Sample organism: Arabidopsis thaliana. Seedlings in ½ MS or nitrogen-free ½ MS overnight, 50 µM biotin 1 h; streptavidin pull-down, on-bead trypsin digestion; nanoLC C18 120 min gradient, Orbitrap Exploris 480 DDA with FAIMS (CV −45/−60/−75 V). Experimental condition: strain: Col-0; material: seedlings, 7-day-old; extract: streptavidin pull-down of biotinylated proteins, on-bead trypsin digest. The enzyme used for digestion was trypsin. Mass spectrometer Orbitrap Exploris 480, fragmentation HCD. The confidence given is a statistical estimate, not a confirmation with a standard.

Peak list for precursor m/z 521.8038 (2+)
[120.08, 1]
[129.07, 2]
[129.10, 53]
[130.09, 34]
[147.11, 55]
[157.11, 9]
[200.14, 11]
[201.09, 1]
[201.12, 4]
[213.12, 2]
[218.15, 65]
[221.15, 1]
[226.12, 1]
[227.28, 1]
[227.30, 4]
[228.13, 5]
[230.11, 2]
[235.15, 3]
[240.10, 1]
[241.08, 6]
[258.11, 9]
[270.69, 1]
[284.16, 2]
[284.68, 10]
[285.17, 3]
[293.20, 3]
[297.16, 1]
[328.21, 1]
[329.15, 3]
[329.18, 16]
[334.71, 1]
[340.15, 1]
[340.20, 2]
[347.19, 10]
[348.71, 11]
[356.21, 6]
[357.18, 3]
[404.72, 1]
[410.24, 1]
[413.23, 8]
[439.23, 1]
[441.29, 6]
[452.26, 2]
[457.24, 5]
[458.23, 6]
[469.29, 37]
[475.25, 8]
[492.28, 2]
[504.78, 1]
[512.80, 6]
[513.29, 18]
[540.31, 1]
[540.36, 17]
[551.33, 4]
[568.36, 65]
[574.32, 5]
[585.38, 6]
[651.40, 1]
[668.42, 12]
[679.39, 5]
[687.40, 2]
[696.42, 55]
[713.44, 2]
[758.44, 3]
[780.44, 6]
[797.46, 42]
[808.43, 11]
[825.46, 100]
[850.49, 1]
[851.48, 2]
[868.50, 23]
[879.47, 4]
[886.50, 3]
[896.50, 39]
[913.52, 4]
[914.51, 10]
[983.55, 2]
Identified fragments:
| m/z | ion |
|---|---|
| 129.10 | y1-18 |
| 130.09 | y1-17 |
| 147.11 | y1 |
| 200.14 | y2-18 |
| 201.09 | int(EA) |
| 201.12 | y2-17 |
| 218.15 | y2 |
| 228.13 | int(VQ) |
| 230.11 | int(QE-28) |
| 235.15 | b4^2+ |
| 240.10 | int(QE-18) |
| 258.11 | int(QE) |
| 284.68 | b5^2+ |
| 285.17 | b2 |
| 328.21 | a3 |
| 329.15 | int(QEA) |
| 329.18 | y3-18 |
| 340.20 | b6-17^2+ |
| 347.19 | y3 |
| 348.71 | b6^2+ |
| 356.21 | b3 |
| 357.18 | int(VQE) |
| 404.72 | b7-17^2+ |
| 413.23 | b7^2+ |
| 441.29 | a4 |
| 452.26 | b4-17 |
| 457.24 | y4-18 |
| 458.23 | y4-17 |
| 469.29 | b4 |
| 475.25 | y4 |
| 512.80 | precursor-18^2+ |
| 513.29 | precursor-17^2+ |
| 540.36 | a5 |
| 551.33 | b5-17 |
| 568.36 | b5 |
| 574.32 | y5 |
| 668.42 | a6 |
| 679.39 | b6-17 |
| 687.40 | y6 |
| 696.42 | b6 |
| 758.44 | y7 |
| 797.46 | a7 |
| 808.43 | b7-17 |
| 825.46 | b7 |
| 868.50 | a8 |
| 879.47 | b8-17 |
| 886.50 | y8 |
| 896.50 | b8 |
Proposed peptide: RQALVQEAK (99%)
PTMs: none
Calculated mass: 1041.5931 Da
Precursor mass error: -0.0 ppm
Intensity explained: 91%
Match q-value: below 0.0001